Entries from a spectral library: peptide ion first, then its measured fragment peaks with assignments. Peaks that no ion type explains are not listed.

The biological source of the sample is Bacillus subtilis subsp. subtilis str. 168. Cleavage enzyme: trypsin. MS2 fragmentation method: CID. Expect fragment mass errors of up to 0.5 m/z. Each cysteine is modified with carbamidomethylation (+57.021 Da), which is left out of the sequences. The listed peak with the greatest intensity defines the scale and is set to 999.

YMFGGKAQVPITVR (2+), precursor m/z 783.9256
585.4|999 = y5 / 637.0|946 = y12 2+ / 883.6|934 = y8 / 684.3|649 = b6 /
812.5|395 = y7 / 982.5|370 = b9 / 884.6|363 = y8 M+1 / 586.5|243 = y5 M+1 /
865.5|213 = b8-H2O or y8-H2O / 813.5|205 = y7 M+1 / 1125.7|198 = y11 / 563.6|193 = y11 2+ /
755.5|165 = b7 / 1126.8|136 = y11 M+1 / 737.4|118 = b7-H2O / 983.6|110 = b9 M+1 /
1068.8|101 = y10 / 1011.7|91 = y9
Chance of being right: 0.99

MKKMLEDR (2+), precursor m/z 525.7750
791.4|999 = y6 / 663.3|658 = y5 / 792.4|354 = y6 M+1 / 290.1|243 = y2 /
396.1|191 = y6 2+ / 419.2|184 = y3 / 876.4|171 = b7 / 260.1|166 = b2 /
761.4|159 = b6 / 664.3|152 = y5 M+1 / 532.3|123 = y4 / 175.1|95 = y1 /
388.2|75 = b3 / 501.3|72 = b4-H2O / 877.4|65 = b7 M+1 / 632.3|54 = b5 /
773.5|53 = y6-H2O
Chance of being right: 0.99

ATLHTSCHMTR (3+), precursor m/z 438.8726
515.4|999 = y8 2+ / 572.0|785 = y9 2+ / 381.8|666 = y9 3+ / 344.0|368 = y8 3+ /
407.2|345 = y3 / 415.3|334 = y10 3+ / 446.7|172 = y7 2+ / 544.3|158 = y4 /
622.6|140 = y10 2+ / 454.8|139 = b8 2+ / 432.9|138 = p-H2O 3+ / 396.3|103 = y6 2+ /
272.6|90 = y4 2+ / 268.3|86 = b3-H2O / 173.2|82 = b2 / 276.2|81 = y2 /
545.2|74 = y4 M+1 / 408.3|74 = y3 M+1 / 352.6|65 = y5 2+ / 405.3|64 = b4-H2O /
892.5|55 = y7
Chance of being right: 0.99

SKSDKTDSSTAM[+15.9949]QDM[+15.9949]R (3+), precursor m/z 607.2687
803.0|999 = y14 2+ / 749.7|393 = b14 2+ / 565.1|374 = y4 / 322.1|351 = y2 /
712.3|320 = y5 / 783.3|213 = y6 / 566.2|163 = y4 M+1 / 437.1|146 = y3 /
713.3|120 = y5 M+1 / 216.1|111 = b2 / 628.3|108 = b12 2+ / 759.4|97 = y13 2+ /
692.4|94 = b13 2+
Chance of being right: 0.99